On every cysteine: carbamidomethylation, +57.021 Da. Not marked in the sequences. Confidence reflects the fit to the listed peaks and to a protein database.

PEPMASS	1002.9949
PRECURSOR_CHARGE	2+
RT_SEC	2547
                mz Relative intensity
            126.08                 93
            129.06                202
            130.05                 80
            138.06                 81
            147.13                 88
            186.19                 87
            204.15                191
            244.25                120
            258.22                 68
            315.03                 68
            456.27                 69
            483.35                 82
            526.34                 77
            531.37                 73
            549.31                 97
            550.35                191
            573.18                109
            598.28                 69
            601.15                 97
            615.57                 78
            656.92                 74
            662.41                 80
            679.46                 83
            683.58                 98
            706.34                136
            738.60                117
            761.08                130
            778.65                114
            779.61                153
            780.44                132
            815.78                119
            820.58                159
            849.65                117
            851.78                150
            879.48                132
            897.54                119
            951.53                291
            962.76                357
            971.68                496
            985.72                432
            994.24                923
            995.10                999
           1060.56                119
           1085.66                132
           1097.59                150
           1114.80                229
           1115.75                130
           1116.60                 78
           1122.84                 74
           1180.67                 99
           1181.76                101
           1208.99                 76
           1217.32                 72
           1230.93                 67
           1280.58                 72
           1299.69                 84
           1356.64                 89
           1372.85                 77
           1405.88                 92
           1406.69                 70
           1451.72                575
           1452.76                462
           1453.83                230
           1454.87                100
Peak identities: 147.13 y1 +K; 1085.66 y9; 1299.69 y11 +LT; 706.34 b6; 129.06 y1-H2O; 573.18 b5-H2O; 1356.64 b12-NH3; 994.24 precursor-H2O++
Likeliest peptide: QLSM(+15.99)DDLTKPVEEENIK
ID confidence: fairly confident
Mods: oxidation on M4 | Molecular formula: C84H141N21O33S | Calculated mass: 2003.9721 Da | Matched intensity: 17% | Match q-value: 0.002 | Measured neutral mass: 2003.975 Da | Order not fixed by the main ion series: Q1-D6, L7-T8, K9-I16

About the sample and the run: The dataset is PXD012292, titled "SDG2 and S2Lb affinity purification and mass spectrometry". The sample originates from Arabidopsis thaliana. Sample conditions: material: seedlings; time: 10 days old. Digestion was done with trypsin. Recorded on Orbitrap Fusion. Fragment masses are of low resolution, good to about 0.5 m/z.